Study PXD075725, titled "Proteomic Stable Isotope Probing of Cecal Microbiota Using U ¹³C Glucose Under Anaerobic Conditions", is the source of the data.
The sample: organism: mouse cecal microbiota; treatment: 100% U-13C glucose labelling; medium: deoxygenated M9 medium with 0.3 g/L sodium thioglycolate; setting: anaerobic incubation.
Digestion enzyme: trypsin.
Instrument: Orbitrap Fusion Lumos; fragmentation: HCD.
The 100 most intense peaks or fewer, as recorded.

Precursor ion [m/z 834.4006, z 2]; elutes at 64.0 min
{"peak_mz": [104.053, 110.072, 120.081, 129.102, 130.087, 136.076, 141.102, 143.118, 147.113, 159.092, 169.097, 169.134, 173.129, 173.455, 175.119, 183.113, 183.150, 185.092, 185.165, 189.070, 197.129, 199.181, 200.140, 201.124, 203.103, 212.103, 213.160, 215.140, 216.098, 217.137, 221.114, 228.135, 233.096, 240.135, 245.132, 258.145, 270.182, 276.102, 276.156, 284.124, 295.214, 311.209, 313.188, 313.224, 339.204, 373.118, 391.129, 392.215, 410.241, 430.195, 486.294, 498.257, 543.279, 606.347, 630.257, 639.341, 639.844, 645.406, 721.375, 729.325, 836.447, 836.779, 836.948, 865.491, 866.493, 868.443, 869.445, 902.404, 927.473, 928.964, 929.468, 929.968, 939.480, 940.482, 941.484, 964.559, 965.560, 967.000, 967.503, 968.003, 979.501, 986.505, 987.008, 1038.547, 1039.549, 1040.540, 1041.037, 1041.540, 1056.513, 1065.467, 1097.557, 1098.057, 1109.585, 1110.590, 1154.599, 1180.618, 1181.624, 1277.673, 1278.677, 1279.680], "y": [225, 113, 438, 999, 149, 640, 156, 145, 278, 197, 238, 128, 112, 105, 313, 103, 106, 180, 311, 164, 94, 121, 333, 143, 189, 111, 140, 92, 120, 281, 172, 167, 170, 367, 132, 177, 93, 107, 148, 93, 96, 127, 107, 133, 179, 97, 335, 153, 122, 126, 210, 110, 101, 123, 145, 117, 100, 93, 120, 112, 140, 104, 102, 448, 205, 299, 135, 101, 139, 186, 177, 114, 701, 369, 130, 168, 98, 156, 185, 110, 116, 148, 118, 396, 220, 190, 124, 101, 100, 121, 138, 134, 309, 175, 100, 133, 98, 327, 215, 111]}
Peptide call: MGSDPAAVAFDTLSSAK (confidence 99%)
PTMs: none; Elemental formula: C71H114N18O26S; Calculated monoisotopic mass: 1666.7872 Da; Precursor mass error: -0.4 ppm; Bond coverage: 12 of 16; Neutral mass: 1666.787 Da; Residues whose order the peaks leave open: M1-G2, T12-L13, S14-A16
Assignments:
104.053 immonium M
120.081 immonium F
129.102 y1-H2O+
130.087 y1-NH3+
147.113 y1+
189.070 b2+
200.140 y2-H2O+
201.124 y2-NH3+
240.135 int PAA
276.102 b3+
284.124 int DPA
313.188 int AAVA
339.204 int PAAV
373.118 b4-H2O+
391.129 b4+
392.215 y4+
410.241 int PAAVA
606.347 y6+
630.257 b7+
639.341 y13++
639.844 y13++ isotope
721.375 y7+
729.325 b8+
868.443 y8+
869.445 y8+ isotope
939.480 y9+
940.482 y9+ isotope
941.484 y9+ 2nd isotope
1038.547 y10+
1039.549 y10+ isotope
1109.585 y11+
1110.590 y11+ isotope
1180.618 y12+
1181.624 y12+ isotope
1277.673 y13+
1278.677 y13+ isotope
1279.680 y13+ 2nd isotope
Probably co-isolated: LSDNLVGATSDTSC(cam)LVGYASALKR/3 at m/z 833.42, with y1+ 175.119, b4+ 430.195, b5+ 543.279, y6+ 645.406, y8+ 865.491, y9+ 964.559